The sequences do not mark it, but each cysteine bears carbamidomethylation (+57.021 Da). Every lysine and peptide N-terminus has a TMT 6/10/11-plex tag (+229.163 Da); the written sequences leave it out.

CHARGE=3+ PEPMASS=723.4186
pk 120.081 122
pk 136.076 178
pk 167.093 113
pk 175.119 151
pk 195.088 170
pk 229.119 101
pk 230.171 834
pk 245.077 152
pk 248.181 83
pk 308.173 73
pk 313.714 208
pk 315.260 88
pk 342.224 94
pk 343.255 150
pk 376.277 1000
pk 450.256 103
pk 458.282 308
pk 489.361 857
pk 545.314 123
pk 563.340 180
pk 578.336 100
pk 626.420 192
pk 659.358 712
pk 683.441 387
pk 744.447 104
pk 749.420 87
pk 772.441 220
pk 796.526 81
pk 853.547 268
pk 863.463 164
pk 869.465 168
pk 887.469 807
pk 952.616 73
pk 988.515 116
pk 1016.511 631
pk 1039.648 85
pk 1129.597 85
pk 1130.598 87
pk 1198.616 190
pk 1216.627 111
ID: IDSNLDELSVGLGHLK (confidence 99%)
Modifications: only the fixed ones | Calculated mass: 2167.2254 Da | Bonds covered: 15 of 15 | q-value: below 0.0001 | Organism: Mus musculus | Measured neutral mass: 2167.234 Da | Order not shown by the fragments: none
Assignments:
internal-GH-28: 167.093
internal-GH: 195.088
internal-LD: 229.119
intact tag: 230.171
internal-DE: 245.077
internal-LGH: 308.173
y3^2: 313.714
a1: 315.260
y4^2: 342.224
b1: 343.255
y1: 376.277
b2: 458.282
y2: 489.361
b3: 545.314
y3: 626.420
b4: 659.358
y4: 683.441
a5: 744.447
b5: 772.441
y5: 796.526
y6: 853.547
b6-18: 869.465
b6: 887.469
y7: 952.616
a7: 988.515
b7: 1016.511
y8: 1039.648
b8: 1129.597
b8 M+1: 1130.598
b9-18: 1198.616
b9: 1216.627

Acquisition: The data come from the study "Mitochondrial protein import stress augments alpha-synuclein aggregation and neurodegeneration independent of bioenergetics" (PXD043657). Sample species: Mus musculus. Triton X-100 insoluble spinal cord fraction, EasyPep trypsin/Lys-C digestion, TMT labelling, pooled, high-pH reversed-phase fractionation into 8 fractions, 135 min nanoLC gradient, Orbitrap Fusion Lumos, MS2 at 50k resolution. Recorded for this sample: material: spinal cord, Triton X-100 insoluble fraction; extract: 0.5% Triton X-100 insoluble fraction. Digestion enzyme: trypsin. Analysis was carried out on Orbitrap Fusion Lumos.